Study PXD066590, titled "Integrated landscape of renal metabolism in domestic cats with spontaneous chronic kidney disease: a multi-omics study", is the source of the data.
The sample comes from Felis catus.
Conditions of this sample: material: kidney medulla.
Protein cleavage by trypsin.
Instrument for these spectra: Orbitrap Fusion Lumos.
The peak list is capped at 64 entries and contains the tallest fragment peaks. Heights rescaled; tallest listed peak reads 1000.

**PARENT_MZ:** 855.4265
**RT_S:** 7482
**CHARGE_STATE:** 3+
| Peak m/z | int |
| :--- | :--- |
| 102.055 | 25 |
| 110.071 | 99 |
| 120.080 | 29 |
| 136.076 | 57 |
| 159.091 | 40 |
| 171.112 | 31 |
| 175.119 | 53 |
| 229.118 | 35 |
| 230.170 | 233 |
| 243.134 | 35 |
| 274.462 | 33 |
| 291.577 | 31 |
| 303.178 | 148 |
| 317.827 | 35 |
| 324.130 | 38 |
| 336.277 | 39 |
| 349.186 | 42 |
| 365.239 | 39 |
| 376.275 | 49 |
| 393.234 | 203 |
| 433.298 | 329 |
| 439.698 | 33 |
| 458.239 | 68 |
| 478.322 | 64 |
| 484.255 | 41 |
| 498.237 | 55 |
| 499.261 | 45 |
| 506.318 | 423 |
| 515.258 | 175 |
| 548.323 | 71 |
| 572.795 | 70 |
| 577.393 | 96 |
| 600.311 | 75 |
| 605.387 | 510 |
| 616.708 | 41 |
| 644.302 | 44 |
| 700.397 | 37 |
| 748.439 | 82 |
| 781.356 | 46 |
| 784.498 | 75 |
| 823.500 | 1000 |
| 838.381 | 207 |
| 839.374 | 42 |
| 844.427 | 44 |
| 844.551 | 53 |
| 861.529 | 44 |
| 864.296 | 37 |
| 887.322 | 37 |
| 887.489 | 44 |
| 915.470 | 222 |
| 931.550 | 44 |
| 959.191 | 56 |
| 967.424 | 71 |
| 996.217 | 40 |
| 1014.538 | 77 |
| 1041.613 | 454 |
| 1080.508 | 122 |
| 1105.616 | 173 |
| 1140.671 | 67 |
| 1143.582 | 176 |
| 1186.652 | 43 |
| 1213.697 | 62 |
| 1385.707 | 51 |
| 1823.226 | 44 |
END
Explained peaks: b8 = 915.470 | y8 = 838.381 | b10 = 1143.582 | y5 = 515.258 | y3 = 303.178 | y10 = 1080.508 | imm(H) = 110.071 | b9 = 1014.538 | b5 = 600.311 | y9 = 967.424 | b8 2+ = 458.239 | y1 = 175.119 | b12 = 1385.707 | y7 = 781.356 | b4 = 499.261 | b7 = 844.427 | y6 = 644.302 | b6 2+ = 349.186 | EGH internal = 324.130 | imm(F) = 120.080 | imm(E) = 102.055
Best hit: RDVQTPFAVELEVLEGHEPDAGR - 99%
Mods: none; Chemical formula: C111H174N32O38; Calculated mass: 2563.2667 Da; Precursor error: -3.5 ppm; Protein: Acyl-CoA thioesterase 2 (LOC101092274, A0ABI8A1C5); Residues: 134-156; Protein's organism: Felis catus; Stretches of unproven order: R1-Q4, L11-E12, P19-D20, A21-G22